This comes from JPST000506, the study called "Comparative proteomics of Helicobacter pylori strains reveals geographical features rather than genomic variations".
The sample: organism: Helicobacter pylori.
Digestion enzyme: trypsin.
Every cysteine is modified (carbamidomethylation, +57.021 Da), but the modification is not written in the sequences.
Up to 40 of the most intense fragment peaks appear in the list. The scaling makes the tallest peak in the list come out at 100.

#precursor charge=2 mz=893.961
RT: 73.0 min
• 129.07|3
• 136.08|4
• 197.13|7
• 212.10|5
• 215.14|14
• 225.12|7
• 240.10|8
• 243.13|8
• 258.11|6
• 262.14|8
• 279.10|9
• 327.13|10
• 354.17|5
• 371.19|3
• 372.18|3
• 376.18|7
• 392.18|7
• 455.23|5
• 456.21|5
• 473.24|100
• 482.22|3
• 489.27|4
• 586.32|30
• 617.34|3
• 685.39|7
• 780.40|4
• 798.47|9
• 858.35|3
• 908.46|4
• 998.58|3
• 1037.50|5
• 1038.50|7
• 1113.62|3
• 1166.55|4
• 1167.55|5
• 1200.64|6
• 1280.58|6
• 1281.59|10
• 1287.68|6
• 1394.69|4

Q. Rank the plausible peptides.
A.
1. ELEQSSDSILVIPNDK (confidence 99%)

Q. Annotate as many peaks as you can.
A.
ion	m/z
y2+	262.14
y3+	376.18
y4+	473.24
y5+	586.32
y6+	685.39
y7+	798.47
y9+	998.58
y10+	1113.62
y11+	1200.64
y12+	1287.68
b2+	243.13
b3+	372.18
y4-H2O+	455.23
y4-NH3+	456.21
b2-H2O+	225.12
b3-H2O+	354.17
b4-H2O+	482.22
b8-H2O+	858.35
b13-NH3+	1394.69
a2+	215.14
PN internal	212.10
EQ-H2O internal	240.10
EQ internal	258.11
PND internal	327.13
LEQ internal	371.19
Probable second peptide in the scan: YDILNEEQYQNISR [z=2] - b2+ 279.10, b3+ 392.18, y4+ 489.27, y5+ 617.34, y6+ 780.40, y7+ 908.46, y8+ 1037.50, y10+ 1280.58